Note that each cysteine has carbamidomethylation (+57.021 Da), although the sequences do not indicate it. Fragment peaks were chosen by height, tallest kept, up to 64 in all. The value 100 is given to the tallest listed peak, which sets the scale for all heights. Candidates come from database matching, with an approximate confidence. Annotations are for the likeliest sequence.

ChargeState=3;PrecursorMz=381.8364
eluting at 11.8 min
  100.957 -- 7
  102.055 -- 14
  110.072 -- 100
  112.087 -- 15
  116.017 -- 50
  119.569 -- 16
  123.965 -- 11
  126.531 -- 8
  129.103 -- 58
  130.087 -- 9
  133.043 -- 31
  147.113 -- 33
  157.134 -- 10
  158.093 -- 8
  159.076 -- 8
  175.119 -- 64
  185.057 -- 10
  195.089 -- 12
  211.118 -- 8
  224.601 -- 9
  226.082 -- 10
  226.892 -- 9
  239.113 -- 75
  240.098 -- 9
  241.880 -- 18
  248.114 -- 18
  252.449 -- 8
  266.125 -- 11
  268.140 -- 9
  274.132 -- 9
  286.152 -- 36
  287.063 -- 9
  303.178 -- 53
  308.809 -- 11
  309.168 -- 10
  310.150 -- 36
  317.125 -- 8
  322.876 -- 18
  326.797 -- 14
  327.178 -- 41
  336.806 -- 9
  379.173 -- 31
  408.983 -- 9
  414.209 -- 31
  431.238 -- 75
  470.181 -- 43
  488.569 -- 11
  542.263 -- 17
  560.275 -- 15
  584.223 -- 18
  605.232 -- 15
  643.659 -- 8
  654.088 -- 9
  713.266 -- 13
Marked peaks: 102.055: imm E | 110.072: imm H | 112.087: imm R-NH3 | 133.043: imm C(cam) | 158.093: y1-NH3 | 175.119: y1 | 211.118: a2 | 239.113: b2 | 286.152: y2-NH3 | 303.178: y2 | 310.150: b3 | 414.209: y3-NH3 | 431.238: y3 | 470.181: b4 | 542.263: y4-H2O | 560.275: y4 | 584.223: b5 | 713.266: b6
Top candidate: HTACNEQQR
How sure: 99%
Alternative assignments: none
Modified residues: only the fixed ones
Chemical formula: C43H70N18O17S
Explained intensity: 54%
Bond coverage: 7 of 8
Source protein: E3 ubiquitin-protein ligase UBR4 (UBR4, Q5T4S7)
Residues: 2219-2227
Stretches of unproven order: H1-T2

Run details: Sample source (organism): Homo sapiens. Experimental condition: material: cell line; strain: IOSE7675. The sample was digested using trypsin. Fragmentation by HCD.